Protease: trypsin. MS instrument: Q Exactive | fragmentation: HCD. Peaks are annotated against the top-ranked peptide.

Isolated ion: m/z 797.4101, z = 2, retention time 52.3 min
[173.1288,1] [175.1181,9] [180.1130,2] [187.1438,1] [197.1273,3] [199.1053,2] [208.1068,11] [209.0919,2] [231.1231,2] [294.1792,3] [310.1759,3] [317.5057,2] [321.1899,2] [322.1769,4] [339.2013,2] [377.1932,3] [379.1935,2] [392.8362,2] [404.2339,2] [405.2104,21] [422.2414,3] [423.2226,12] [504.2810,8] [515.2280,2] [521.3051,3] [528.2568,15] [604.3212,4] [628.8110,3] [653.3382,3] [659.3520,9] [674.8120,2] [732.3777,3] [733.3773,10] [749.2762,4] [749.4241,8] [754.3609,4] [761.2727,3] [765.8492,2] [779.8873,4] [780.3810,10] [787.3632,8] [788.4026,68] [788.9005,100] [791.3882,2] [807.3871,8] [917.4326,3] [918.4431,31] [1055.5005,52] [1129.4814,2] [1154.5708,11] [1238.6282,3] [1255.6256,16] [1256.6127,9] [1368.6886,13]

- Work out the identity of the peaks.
  175.12 y1 +R, 377.19 y3 +CV, 604.32 y5 +NI, 732.38 y6 +Q, 918.44 y8 +EG, 1055.50 y9 +H, 528.26 y9++, 1154.57 y10 +V, 1255.63 y11 +T, 1368.69 y12 +I, 733.38 y13++ +P, 339.20 b3 +QPI, 208.11 b2-H2O, 209.09 b2-NH3, 321.19 b3-H2O, 322.18 b3-NH3, 422.24 b4-H2O, 423.22 b4-NH3, 521.31 b5-H2O, 659.35 b6-NH3, 788.40 precursor-H2O++, 788.90 precursor-NH3++

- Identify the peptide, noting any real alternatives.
  QPITVHEGQNICVR
Certainty: high, 99%

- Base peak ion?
  That's precursor-NH3++ at m/z 788.9005, in other words the whole peptide after loss of ammonia.

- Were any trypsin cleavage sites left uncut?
  Zero missed sites.